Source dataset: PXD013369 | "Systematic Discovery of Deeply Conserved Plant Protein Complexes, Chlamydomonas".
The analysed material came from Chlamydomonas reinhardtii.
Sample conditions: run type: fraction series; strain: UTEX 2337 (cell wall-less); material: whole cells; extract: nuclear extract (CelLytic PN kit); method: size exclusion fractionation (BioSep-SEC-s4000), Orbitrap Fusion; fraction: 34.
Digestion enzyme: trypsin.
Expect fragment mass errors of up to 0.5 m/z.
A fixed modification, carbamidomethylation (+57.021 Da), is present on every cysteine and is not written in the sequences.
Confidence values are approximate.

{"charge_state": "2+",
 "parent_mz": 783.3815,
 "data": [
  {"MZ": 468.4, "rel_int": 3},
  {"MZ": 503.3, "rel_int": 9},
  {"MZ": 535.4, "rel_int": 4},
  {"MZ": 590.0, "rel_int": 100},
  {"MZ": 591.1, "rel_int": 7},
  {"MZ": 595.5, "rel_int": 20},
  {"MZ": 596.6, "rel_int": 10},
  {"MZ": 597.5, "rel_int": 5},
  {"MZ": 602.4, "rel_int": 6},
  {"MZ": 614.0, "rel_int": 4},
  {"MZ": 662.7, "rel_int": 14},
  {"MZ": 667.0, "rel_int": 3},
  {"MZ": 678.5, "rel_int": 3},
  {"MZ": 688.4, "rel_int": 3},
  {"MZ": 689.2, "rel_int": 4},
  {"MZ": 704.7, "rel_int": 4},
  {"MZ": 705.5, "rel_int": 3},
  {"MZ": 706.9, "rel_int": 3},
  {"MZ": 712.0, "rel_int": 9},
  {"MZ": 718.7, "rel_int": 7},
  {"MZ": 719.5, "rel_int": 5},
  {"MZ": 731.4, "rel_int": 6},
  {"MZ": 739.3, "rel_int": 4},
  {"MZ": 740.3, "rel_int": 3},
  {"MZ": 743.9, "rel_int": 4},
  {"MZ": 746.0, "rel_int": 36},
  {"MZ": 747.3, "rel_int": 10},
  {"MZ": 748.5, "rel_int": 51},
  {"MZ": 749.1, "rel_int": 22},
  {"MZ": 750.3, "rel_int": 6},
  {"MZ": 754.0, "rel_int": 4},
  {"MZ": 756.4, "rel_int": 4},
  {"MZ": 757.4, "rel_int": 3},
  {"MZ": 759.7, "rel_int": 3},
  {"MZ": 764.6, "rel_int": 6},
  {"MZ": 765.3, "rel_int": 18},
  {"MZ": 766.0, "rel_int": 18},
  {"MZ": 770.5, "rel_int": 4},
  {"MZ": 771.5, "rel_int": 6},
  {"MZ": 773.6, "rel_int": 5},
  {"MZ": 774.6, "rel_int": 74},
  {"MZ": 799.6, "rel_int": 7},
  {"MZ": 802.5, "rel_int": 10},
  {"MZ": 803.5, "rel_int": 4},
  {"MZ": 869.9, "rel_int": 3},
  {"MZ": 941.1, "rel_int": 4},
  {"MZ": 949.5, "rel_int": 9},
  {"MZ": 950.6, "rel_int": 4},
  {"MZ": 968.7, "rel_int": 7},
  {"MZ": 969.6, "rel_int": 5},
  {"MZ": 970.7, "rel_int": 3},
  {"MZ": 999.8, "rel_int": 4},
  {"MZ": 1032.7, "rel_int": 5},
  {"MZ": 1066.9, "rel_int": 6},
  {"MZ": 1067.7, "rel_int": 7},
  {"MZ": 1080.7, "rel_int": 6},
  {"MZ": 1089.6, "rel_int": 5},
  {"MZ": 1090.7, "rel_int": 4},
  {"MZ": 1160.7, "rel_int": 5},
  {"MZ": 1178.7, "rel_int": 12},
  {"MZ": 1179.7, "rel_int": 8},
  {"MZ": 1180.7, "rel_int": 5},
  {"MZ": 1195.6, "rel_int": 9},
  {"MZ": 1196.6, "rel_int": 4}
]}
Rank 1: ELKDMFAEVGGVDR
Est. probability: 0.99
PTMs: none
Molecular formula: C67H108N18O23S
Theoretical neutral mass: 1564.7555 Da
Error: -4.5 ppm
Share of listed intensity explained: 25%
Bonds covered: 7 of 13
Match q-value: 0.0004
Species: Chlamydomonas reinhardtii
Precursor neutral mass: 1564.748 Da
Residues whose order the peaks leave open: E1-L2, D4-M5, G10-R14
Explained peaks:
ion	m/z
b4-H2O	468.4
y5	503.3
y6	602.4
y12++	662.7
y7	731.4
b6-NH3	747.3
parent-H2O++	774.6
y8	802.5
y8 M+1	803.5
y9	949.5
y9 M+1	950.6
y11	1195.6
y11 M+1	1196.6